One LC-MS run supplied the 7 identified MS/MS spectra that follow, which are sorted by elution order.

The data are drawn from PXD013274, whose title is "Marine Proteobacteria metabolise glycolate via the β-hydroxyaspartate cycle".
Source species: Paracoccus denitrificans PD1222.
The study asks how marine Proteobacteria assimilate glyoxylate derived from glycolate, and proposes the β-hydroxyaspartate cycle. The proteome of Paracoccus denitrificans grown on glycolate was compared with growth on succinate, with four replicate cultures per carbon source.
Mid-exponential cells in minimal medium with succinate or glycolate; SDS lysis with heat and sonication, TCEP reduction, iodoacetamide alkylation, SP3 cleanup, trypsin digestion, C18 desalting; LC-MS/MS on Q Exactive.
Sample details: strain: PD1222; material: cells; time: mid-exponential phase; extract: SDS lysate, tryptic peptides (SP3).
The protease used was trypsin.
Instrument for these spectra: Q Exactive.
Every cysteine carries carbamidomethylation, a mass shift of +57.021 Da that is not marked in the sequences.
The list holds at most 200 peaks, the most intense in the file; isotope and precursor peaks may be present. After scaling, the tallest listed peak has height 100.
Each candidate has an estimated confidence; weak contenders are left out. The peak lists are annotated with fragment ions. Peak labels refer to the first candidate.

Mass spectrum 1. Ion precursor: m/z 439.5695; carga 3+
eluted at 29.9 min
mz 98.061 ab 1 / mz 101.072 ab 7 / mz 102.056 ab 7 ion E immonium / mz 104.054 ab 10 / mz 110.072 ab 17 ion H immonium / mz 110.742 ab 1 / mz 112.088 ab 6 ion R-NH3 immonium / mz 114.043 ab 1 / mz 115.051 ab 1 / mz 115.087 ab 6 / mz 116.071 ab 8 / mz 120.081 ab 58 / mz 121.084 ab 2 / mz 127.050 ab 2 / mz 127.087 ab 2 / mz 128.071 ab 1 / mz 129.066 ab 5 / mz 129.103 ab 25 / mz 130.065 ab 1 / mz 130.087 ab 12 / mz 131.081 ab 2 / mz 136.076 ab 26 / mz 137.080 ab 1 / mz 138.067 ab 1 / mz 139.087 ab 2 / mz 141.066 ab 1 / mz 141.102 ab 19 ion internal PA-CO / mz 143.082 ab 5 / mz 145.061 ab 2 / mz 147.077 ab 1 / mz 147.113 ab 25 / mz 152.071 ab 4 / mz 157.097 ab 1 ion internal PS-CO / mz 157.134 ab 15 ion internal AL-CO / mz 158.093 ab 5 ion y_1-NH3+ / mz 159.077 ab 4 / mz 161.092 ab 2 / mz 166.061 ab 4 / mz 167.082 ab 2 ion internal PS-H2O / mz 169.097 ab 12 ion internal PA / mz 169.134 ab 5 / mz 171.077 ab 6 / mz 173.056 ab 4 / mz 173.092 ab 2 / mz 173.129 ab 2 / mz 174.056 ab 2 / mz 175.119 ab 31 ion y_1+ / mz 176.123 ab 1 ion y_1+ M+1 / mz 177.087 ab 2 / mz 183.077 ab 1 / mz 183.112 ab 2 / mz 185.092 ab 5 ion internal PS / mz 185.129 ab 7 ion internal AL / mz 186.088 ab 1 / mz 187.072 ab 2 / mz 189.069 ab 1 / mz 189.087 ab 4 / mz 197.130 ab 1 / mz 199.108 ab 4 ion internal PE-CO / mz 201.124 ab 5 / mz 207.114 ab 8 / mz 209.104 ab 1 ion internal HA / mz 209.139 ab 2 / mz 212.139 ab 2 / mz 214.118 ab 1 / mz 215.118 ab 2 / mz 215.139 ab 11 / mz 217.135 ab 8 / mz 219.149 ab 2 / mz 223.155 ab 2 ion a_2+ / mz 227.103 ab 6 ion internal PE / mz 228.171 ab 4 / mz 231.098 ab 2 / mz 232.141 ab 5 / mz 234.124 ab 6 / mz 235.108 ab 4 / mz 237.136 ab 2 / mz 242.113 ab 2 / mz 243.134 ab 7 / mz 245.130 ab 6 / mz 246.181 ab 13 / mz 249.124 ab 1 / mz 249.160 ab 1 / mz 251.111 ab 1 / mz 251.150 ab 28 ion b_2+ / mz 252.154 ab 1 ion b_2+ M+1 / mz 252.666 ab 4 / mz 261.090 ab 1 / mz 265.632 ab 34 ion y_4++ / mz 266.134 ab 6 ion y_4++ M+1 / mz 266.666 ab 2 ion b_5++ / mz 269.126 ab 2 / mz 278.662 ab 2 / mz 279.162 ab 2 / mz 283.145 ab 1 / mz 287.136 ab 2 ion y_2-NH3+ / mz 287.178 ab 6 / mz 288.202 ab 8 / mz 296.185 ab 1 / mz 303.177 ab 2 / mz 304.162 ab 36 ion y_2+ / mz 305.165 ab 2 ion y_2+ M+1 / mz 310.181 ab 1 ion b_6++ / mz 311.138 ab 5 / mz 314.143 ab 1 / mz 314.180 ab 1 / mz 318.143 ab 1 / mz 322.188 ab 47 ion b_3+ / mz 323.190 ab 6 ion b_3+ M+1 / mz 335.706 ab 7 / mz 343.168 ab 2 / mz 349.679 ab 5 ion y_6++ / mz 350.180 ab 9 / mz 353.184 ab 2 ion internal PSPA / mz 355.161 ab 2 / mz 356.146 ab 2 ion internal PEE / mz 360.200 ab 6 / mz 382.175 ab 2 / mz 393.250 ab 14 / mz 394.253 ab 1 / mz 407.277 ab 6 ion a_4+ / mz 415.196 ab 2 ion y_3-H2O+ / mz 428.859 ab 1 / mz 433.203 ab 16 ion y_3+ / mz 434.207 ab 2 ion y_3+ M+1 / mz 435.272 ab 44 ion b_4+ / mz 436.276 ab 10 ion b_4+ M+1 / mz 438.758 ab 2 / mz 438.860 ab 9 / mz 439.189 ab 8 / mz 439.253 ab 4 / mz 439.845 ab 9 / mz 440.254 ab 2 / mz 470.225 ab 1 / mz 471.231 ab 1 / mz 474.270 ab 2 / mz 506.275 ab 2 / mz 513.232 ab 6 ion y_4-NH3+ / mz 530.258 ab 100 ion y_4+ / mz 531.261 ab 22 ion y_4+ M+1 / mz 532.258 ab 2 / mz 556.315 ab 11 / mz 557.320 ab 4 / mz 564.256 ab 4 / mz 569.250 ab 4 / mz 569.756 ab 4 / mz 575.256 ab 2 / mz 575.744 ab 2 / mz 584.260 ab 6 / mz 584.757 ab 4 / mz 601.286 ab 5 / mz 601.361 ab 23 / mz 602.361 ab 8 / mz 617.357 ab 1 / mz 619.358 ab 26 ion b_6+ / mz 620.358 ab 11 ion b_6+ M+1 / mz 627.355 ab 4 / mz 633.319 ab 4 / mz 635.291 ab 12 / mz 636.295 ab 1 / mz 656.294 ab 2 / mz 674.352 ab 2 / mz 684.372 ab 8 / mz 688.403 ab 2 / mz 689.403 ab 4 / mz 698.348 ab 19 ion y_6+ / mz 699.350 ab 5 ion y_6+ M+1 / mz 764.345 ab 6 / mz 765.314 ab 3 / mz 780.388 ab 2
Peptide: LHALPSPAPEER - high
Bonds covered: 9 of 11
Stretches of unproven order: L1-H2, P7-A8

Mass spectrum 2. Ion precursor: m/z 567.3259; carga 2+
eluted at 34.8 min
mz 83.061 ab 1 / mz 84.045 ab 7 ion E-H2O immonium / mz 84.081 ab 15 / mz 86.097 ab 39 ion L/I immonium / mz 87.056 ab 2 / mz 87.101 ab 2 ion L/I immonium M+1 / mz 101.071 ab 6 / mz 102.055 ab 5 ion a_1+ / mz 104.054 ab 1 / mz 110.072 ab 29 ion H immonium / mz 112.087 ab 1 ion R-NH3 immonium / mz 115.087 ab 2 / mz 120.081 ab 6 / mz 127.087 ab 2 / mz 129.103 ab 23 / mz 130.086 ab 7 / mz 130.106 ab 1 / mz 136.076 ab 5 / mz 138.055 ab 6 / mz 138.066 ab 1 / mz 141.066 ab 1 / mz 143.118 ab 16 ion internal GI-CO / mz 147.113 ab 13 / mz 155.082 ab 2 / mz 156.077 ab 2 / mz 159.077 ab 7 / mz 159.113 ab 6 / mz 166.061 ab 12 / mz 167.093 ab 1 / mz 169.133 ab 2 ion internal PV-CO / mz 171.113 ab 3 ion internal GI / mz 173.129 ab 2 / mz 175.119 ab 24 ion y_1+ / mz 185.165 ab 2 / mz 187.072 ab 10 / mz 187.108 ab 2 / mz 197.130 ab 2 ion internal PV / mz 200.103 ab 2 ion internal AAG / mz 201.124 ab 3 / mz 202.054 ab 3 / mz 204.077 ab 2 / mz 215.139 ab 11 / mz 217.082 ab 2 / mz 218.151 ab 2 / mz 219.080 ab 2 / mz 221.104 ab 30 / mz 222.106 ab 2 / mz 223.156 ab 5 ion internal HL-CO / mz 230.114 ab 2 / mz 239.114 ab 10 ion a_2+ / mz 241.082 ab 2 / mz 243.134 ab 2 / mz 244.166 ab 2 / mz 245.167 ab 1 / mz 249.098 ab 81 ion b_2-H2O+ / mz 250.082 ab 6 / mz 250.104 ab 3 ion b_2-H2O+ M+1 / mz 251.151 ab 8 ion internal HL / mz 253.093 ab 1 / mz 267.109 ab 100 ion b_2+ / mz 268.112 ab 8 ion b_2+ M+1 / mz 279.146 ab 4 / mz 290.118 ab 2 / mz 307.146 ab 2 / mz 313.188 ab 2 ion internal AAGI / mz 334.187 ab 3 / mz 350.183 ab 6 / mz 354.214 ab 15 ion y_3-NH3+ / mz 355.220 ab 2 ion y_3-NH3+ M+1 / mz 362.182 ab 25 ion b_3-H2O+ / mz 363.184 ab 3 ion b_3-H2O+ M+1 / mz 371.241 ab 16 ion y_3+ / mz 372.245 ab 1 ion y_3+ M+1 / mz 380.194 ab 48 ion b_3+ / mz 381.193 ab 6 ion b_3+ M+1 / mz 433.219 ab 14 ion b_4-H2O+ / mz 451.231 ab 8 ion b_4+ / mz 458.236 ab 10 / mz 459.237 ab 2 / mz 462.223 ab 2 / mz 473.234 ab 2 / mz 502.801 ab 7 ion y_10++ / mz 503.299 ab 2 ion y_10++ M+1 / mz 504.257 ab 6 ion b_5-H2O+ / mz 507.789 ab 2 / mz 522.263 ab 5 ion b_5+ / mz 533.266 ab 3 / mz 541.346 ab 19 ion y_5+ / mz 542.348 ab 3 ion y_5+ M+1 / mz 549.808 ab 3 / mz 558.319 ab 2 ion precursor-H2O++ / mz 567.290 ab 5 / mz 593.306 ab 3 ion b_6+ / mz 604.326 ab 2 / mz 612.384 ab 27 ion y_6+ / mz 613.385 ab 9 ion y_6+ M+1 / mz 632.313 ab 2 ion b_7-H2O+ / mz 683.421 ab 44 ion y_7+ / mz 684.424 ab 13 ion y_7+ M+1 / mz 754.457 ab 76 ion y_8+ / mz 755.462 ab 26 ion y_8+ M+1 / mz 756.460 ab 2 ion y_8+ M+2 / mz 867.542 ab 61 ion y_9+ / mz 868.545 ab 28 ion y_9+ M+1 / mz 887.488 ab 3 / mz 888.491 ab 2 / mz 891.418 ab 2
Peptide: EHLAAAGIPVR - high
Bonds covered: 8 of 10
Stretches of unproven order: G7-I8, P9-V10

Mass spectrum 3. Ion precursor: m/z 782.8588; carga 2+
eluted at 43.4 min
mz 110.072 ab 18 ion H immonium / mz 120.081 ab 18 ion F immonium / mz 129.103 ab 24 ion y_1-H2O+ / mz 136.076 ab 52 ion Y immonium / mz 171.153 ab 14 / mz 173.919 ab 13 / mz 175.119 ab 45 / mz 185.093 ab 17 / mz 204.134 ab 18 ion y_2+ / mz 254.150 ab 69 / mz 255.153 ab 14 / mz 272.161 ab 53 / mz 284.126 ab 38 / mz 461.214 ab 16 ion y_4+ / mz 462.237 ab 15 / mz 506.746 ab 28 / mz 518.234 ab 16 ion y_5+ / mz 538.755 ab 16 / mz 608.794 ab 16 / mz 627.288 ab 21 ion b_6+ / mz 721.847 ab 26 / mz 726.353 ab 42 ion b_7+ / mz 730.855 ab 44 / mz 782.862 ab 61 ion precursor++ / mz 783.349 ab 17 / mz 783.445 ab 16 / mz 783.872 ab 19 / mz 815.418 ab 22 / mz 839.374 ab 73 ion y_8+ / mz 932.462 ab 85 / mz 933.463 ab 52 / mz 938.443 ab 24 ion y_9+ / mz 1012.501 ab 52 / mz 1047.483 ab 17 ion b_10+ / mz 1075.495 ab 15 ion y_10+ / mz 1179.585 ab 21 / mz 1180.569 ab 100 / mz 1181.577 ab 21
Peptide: FGDGLHVYGTGPCGK - fairly high
Bonds covered: 6 of 14
Stretches of unproven order: F1-L5, Y8-T10, P12-C13, G14-K15

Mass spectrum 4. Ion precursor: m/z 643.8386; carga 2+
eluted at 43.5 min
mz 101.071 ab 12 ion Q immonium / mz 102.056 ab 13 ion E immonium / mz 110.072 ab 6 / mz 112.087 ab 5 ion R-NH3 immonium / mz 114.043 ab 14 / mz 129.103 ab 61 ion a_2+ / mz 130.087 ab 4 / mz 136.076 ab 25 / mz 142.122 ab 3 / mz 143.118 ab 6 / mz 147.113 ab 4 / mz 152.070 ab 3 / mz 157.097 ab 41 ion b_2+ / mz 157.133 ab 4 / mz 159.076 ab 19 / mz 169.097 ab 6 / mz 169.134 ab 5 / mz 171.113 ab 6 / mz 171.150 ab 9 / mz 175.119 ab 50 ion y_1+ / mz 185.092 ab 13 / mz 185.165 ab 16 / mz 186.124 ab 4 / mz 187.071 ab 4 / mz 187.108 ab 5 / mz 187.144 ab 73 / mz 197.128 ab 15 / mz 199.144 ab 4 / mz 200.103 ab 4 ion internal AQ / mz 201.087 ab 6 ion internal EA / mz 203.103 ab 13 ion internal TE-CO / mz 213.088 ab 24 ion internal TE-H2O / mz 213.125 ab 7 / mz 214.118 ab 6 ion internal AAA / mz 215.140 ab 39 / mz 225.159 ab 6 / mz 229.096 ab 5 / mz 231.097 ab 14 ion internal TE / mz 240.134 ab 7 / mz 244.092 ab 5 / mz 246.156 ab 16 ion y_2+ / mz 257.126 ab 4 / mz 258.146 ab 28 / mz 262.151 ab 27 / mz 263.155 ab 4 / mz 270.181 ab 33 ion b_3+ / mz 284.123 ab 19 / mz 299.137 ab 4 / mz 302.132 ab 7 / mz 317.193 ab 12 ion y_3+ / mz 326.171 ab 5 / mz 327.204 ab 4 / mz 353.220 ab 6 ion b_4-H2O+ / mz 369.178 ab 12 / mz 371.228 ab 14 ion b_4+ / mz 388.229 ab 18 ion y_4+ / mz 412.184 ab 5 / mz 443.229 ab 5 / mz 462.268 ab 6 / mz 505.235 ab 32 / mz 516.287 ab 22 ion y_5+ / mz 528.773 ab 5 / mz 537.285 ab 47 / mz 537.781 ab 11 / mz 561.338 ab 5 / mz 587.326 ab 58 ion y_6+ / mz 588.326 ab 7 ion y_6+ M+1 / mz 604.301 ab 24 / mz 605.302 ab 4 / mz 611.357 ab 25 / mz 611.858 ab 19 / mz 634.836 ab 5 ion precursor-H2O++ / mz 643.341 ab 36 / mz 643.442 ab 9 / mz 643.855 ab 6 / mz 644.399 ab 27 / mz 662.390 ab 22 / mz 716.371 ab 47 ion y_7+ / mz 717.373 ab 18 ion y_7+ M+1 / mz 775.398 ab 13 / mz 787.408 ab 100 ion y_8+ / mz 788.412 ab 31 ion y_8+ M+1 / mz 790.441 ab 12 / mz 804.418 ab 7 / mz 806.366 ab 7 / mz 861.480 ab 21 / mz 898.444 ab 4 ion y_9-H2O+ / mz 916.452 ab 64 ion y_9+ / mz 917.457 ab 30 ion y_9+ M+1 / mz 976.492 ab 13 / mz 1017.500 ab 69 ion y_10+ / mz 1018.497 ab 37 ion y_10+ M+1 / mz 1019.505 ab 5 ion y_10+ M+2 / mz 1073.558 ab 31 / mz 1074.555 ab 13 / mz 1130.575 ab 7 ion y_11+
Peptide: GVLTEAEAQAAAR - high
Bonds covered: 11 of 12
Stretches of unproven order: G1-V2
Probably co-isolated: TLPDAQTVTSVR [z=2] - b_2+ = 215.14; y_4+ = 462.27; y_5+ = 561.34; y_7+ = 790.44; y_8+ = 861.48; y_10+ = 1073.56

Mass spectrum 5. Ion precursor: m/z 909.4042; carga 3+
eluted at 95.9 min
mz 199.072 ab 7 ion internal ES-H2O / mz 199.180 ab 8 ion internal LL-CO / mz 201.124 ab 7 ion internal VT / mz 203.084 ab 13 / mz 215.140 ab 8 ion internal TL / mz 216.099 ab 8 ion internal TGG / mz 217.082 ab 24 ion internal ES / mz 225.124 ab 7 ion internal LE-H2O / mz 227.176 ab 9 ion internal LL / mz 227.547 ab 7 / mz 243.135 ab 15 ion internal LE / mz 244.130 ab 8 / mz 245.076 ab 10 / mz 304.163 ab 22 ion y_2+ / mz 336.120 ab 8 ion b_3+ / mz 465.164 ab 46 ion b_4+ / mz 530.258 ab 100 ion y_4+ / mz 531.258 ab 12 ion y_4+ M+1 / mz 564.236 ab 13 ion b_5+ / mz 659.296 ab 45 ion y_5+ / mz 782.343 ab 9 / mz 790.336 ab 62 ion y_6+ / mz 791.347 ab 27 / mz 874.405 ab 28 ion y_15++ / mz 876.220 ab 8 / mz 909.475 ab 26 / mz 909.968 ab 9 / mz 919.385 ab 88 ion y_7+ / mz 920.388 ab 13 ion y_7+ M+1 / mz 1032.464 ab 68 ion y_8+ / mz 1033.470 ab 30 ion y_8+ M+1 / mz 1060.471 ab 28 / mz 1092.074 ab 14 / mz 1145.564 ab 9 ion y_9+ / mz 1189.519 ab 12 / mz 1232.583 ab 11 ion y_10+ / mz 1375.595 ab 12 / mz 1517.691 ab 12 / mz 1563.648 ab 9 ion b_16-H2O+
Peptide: DGYEVTGGEATLDGESLLEMEPEER - high
Bonds covered: 12 of 24
Stretches of unproven order: D1-Y3, T6-A10, T11-E15, P22-E23, E24-R25

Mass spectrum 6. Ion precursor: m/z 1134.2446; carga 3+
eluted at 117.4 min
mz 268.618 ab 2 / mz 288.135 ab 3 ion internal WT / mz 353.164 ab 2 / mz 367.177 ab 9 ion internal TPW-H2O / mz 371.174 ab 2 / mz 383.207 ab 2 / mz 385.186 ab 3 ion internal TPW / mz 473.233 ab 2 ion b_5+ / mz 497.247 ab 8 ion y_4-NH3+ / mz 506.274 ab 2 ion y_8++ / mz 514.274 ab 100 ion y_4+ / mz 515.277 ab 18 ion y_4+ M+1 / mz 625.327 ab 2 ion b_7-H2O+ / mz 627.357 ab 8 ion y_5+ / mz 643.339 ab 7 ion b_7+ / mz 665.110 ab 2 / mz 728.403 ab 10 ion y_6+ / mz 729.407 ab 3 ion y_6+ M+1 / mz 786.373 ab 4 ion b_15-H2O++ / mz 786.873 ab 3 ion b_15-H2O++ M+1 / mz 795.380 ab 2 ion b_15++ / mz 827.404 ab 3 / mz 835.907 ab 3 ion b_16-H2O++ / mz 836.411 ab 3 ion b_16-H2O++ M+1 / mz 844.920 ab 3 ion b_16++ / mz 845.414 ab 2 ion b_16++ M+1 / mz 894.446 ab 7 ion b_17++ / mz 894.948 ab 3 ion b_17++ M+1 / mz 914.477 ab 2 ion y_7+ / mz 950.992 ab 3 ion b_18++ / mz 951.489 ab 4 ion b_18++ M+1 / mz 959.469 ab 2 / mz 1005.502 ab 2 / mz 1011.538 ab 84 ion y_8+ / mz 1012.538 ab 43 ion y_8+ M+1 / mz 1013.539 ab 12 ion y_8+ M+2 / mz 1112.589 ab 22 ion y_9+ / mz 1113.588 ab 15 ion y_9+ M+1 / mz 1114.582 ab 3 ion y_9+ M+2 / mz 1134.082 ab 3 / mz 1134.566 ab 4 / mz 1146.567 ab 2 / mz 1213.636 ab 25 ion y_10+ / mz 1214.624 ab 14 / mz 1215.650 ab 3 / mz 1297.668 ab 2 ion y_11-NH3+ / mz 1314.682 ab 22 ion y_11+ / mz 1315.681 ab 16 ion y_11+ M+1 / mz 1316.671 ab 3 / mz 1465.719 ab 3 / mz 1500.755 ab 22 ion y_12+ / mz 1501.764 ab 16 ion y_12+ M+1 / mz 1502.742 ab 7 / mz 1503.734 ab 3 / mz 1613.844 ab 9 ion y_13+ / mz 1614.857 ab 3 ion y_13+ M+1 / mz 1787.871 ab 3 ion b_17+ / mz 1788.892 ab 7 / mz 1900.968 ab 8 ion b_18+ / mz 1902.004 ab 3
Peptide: VASSQGIWETEKDASVVIWTTTPWTIPQNR - fairly high
Bonds covered: 14 of 29
Stretches of unproven order: V1-Q5, G6-I7, W8-S15, P27-R30

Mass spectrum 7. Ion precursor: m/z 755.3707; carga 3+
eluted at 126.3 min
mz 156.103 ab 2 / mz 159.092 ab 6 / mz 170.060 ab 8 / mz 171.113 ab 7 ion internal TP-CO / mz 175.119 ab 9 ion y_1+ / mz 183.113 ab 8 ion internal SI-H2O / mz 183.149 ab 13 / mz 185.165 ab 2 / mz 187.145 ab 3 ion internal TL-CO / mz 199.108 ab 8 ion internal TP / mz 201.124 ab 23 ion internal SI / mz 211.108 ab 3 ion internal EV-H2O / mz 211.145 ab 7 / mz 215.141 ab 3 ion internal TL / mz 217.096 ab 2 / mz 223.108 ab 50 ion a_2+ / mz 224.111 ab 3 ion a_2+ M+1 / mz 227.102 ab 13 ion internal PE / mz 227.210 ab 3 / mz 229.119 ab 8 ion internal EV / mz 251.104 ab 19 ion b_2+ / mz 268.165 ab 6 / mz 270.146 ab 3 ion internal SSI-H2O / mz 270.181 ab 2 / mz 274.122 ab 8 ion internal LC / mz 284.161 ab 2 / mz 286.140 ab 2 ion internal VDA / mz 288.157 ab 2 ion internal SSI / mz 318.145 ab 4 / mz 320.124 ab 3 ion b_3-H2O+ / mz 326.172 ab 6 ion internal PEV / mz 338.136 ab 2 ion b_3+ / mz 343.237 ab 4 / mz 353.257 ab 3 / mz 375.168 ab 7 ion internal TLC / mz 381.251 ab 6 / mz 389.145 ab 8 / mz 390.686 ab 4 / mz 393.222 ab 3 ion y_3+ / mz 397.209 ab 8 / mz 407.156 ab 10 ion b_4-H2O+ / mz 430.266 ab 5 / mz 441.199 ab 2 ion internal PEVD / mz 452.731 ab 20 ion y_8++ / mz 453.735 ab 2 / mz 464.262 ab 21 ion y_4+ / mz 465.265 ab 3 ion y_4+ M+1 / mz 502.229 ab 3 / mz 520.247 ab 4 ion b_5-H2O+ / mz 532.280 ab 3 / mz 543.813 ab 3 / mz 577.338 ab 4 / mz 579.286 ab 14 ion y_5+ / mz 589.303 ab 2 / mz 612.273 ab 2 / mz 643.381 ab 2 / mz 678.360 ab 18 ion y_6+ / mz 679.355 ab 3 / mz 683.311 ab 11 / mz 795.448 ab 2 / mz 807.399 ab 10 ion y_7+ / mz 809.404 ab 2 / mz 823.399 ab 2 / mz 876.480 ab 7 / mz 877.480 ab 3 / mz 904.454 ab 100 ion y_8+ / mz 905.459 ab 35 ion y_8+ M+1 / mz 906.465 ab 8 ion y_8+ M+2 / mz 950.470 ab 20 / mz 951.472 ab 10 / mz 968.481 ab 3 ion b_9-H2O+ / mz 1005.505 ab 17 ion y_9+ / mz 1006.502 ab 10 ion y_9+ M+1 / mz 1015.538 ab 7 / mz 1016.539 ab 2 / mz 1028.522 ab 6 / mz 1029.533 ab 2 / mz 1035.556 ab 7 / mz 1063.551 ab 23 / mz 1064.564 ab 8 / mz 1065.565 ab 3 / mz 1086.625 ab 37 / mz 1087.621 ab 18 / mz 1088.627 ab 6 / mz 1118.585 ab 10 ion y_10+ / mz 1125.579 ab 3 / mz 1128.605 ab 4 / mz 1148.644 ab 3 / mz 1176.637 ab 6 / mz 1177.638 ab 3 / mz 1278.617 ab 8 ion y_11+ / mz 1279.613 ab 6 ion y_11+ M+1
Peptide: SYSSIFSTLCLTPEVDAAFR - high
Bonds covered: 12 of 19
Stretches of unproven order: S1-Y2, S4-L9, A18-F19
Probably co-isolated: NRPEDAPIGLIPIDAIFSPVK [z=3] - y_3+ = 343.24; y_4+ = 430.27; y_5+ = 577.34; b_5+ = 612.27; b_6+ = 683.31; y_8+ = 876.48; b_9+ = 950.47; b_10+ = 1063.55; y_10+ = 1086.63; b_11+ = 1176.64